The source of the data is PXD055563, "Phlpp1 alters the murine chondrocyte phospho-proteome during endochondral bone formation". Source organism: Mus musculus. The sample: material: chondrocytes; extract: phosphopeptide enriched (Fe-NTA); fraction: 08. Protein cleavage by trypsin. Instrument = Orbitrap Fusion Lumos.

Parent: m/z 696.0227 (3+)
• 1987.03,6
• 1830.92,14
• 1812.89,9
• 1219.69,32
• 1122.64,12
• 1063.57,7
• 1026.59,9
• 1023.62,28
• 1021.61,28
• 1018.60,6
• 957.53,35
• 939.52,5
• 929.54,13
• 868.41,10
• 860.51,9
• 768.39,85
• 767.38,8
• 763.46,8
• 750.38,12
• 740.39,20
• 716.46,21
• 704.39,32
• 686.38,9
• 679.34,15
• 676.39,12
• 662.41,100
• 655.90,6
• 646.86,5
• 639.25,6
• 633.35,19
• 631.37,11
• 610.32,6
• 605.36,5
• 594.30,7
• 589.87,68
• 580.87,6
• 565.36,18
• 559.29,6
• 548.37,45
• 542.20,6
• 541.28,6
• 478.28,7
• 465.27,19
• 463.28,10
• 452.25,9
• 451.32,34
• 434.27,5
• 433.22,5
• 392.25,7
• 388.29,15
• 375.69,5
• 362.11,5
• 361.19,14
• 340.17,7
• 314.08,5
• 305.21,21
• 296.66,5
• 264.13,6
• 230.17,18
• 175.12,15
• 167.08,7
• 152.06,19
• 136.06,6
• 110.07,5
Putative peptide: [+304.2071]-M[+15.9949]TGSAPPPS[+79.9663]PTPNK[+304.2071]
Estimated probability: 0.98
Mods: a TMTpro tag on the N-terminus, oxidation on M1, phosphorylation on S9 and a TMTpro tag on K14
Chemical formula: C75[13C]14H147N18[15N]4O30PS
Calculated monoisotopic mass: 2085.0463 Da
Share of listed intensity explained: 44%
Bond coverage: 9 of 13
From protein: Zinc finger MYM-type protein 2 (Zmym2, Q9CU65)
Residues: 829-842
Precursor neutral mass: 2085.046 Da
Order not fixed by the main ion series: S4-A5, P6-S9
Peak annotations: 305.21 (cleaved tag); 362.11 (internal-PPS[+79.9663]); 451.32 (y1); 452.25 (b1); 465.27 (y6-H3PO4++); 565.36 (y2); 610.32 (b3); 633.35 (b4-CH4SO); 662.41 (y3); 679.34 (b4-H2O); 704.39 (b5-CH4SO); 740.39 (a5); 750.38 (b5-H2O); 763.46 (y4); 767.38 (y12++); 768.39 (b5); 860.51 (y5); 929.54 (y6-H3PO4); 1026.59 (y7-H3PO4)